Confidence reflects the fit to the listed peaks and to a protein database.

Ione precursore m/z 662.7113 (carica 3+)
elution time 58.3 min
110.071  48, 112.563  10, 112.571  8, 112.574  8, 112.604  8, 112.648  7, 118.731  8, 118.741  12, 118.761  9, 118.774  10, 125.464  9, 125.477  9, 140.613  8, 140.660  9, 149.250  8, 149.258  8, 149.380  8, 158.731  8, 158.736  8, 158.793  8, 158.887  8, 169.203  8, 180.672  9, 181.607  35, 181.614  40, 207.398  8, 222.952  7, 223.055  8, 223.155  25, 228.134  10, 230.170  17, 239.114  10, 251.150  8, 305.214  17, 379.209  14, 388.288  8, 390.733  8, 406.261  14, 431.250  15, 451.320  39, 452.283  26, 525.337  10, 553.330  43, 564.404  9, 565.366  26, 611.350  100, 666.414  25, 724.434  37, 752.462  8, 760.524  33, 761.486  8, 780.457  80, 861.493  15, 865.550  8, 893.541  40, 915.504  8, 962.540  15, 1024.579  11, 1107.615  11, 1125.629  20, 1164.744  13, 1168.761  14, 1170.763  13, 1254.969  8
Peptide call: (+304.21)-TFINLMTHIC(+57.02)K(+304.21) 99%
PTMs: a TMTpro tag on the N-terminus, carbamidomethylation on C10 and a TMTpro tag on K11
Calculated mass: 1985.1088 Da
Mass error: +1.7 ppm
Backbone bonds with an ion: 10 of 10
Assigned peaks:
110.071  48 [H immonium], 112.563  10 [?], 112.571  8 [?], 112.574  8 [?], 112.604  8 [?], 112.648  7 [?], 118.731  8 [?], 118.741  12 [?], 118.761  9 [?], 118.774  10 [?], 125.464  9 [?], 125.477  9 [?], 140.613  8 [?], 140.660  9 [?], 149.250  8 [?], 149.258  8 [?], 149.380  8 [?], 158.731  8 [?], 158.736  8 [?], 158.793  8 [?], 158.887  8 [?], 169.203  8 [?], 180.672  9 [?], 181.607  35 [?], 181.614  40 [?], 207.398  8 [?], 222.952  7 [?], 223.055  8 [?], 223.155  25 [internal-HI-28], 228.134  10 [internal-IN], 230.170  17 [?], 239.114  10 [internal-TH], 251.150  8 [internal-HI], 305.214  17 [tag ion], 379.209  14 [?], 388.288  8 [?], 390.733  8 [?], 406.261  14 [b1], 431.250  15 [y4^2], 451.320  39 [y1], 452.283  26 [?], 525.337  10 [a2], 553.330  43 [b2], 564.404  9 [?], 565.366  26 [?], 611.350  100 [y2], 666.414  25 [b3], 724.434  37 [y3], 752.462  8 [a4], 760.524  33 [?], 761.486  8 [?], 780.457  80 [b4], 861.493  15 [y4], 865.550  8 [a5], 893.541  40 [b5], 915.504  8 [?], 962.540  15 [y5], 1024.579  11 [b6], 1107.615  11 [b7-18], 1125.629  20 [b7], 1164.744  13 [?], 1168.761  14 [?], 1170.763  13 [?], 1254.969  8 [?]

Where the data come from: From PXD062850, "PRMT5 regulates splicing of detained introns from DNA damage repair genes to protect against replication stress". Sample source (organism): Homo sapiens. Recorded for this sample: material: Merkel cell carcinoma cells. Proteolytic enzyme: trypsin. Spectra from Orbitrap Eclipse, fragmentation method HCD.